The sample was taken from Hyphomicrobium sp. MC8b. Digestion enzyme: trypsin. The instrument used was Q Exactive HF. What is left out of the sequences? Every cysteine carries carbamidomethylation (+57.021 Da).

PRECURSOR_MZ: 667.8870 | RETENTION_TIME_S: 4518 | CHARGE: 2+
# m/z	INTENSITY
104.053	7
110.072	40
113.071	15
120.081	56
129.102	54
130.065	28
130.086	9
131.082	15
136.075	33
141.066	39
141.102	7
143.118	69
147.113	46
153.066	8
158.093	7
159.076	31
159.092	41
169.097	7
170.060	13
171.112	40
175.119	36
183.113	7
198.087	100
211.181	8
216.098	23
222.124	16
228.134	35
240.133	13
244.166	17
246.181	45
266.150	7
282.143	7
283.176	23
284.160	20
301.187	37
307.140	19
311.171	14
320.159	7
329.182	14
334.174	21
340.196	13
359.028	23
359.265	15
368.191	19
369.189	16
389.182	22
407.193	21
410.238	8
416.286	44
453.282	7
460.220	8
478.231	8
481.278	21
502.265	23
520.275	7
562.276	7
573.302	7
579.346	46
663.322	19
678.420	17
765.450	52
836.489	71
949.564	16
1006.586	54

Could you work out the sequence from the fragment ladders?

The neutral mass of the precursor (m/z 667.8870, 2+) is 1333.759 Da.

y series, C-terminal residue first, counted from water plus a proton (19.018):
y1 147.113: +128.095 = K
y2 246.181: +99.068 = V
y3 359.265: +113.084 = L/I
y4 416.286: +57.021 = G
y5 579.346: +163.060 = Y
y6 678.420: +99.074 = V
y7 765.450: +87.030 = S
y8 836.489: +71.039 = A
y9 949.564: +113.075 = L/I
y10 1006.586: +57.022 = G
Last y -> MH+ (whole peptide): 328.18 = a gap, not read here

The b series goes from the N-terminus, and its starting value is a proton (1.007):
b2 159.076: +158.069 = maybe A + S, or G + T; order not shown
b3 216.098: +57.022 = G
b4 329.182: +113.084 = L/I

So far the sequence reads [158.069]GLGLASVYGLVK, with masses in place of the unread parts. Each L may be isoleucine.

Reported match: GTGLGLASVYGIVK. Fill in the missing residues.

158.069: GT, 158.069 by calculation
Total: 1333.761 Da calculated, 1333.759 Da from the precursor.

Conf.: 99%
Marked peaks:
  198.087 b3-H2O
  836.489 y8
  143.118 internal-GL-CO
  1006.586 y10
  129.102 y1-H2O
  765.450 y7
  147.113 y1
  579.346 y5
  246.181 y2
  416.286 y4
  171.112 internal-GL
  141.066 b2-H2O
  301.187 a4
  228.134 internal-GLG
  136.075 Imm-Y
  159.076 b2
  216.098 b3
  481.278 b6-H2O
  334.174 internal-YGI
  407.193 internal-SVYG
  368.191 b5-H2O
  678.420 y6
  949.564 y9
  359.265 y3
  131.082 a2
  311.171 b4-H2O
  329.182 b4
  130.086 y1-NH3
  410.238 y8-NH3(2+)
  320.159 internal-VYG